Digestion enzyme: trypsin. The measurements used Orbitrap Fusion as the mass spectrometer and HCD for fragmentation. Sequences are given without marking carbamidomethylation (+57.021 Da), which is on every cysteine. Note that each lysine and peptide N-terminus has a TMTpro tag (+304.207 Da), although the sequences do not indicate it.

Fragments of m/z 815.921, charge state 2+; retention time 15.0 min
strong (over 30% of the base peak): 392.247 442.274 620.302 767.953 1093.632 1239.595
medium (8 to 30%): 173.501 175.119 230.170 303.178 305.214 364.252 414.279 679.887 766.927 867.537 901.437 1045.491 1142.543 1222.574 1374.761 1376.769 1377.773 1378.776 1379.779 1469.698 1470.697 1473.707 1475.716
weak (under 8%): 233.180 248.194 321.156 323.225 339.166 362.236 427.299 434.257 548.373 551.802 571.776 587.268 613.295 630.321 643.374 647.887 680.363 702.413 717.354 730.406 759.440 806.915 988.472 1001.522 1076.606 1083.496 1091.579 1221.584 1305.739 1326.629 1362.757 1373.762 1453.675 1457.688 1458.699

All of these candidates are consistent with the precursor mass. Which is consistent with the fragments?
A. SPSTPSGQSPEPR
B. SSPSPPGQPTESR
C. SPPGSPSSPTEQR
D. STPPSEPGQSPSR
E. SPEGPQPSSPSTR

Choose C, SPPGSPSSPTEQR.

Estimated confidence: 99%
Fragment matches:
| m/z | ion |
|---|---|
| 392.25 | b1 |
| 1239.60 | y12 |
| 620.30 | y12^2 |
| 303.18 | y2 |
| 364.25 | a1 |
| 305.21 | cleaved tag |
| 901.44 | y8 |
| 1142.54 | y11 |
| 175.12 | y1 |
| 1045.49 | y10 |
| 1222.57 | y12-NH3 |
| 1221.58 | y12-H2O |
| 571.78 | y11^2 |
| 630.32 | y5 |
| 730.41 | b5 |
| 988.47 | y9 |
| 339.17 | internal-PPGS |
| 613.30 | y5-NH3 |
| 806.92 | p-H2O^2 |
| 643.37 | b4 |
| 717.35 | y6 |
| 1001.52 | b8 |
| 702.41 | a5 |